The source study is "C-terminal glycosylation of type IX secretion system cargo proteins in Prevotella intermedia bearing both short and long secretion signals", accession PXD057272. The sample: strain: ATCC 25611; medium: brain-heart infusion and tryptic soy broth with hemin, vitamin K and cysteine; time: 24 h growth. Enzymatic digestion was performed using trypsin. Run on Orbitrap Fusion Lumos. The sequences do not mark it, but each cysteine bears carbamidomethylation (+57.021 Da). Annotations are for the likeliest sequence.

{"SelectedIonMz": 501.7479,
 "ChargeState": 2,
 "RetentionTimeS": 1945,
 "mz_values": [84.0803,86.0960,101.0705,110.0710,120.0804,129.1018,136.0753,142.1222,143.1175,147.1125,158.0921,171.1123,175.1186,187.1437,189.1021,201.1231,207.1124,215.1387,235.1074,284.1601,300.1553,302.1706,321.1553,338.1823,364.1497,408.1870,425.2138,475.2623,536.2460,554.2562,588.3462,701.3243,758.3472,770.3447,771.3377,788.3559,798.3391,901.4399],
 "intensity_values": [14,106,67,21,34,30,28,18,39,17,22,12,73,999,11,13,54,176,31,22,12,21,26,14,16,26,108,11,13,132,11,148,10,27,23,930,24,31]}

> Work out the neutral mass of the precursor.
Using (m/z − 1.00728) × 2, the mass is 1001.481 Da.

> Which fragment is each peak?
187.1437 = a2 | 788.3559 = y6 | 215.1387 = b2 | 701.3243 = y5 | 554.2562 = y4 | 425.2138 = y3 | 86.0960 = imm. L/I | 175.1186 = y1 | 207.1124 = internal-SF-CO | 120.0804 = imm. F | 901.4399 = y7 | 235.1074 = internal-SF | 136.0753 = imm. Y | 770.3447 = y6-H2O | 321.1553 = y2-NH3 | 408.1870 = y3-NH3 | 284.1601 = b3-H2O | 158.0921 = y1-NH3 | 302.1706 = b3 | 364.1497 = internal-SFE | 338.1823 = y2 | 536.2460 = y4-H2O | 201.1231 = internal-LS

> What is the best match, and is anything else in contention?
TLSFESYR, 0.99

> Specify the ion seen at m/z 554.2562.
The peak at m/z 554.2562 comes from y4, that is, the last 4 residues (ESYR), charge 1+.

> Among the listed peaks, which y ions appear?
y1, y2, y3, y4, y5, y6 and y7.

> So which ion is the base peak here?
The peak at m/z 187.1437 comes from a2, that is, the first 2 residues (TL), charge 1+, minus CO.

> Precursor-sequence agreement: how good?
theoretical_mz=501.7482; error=-0.6 ppm.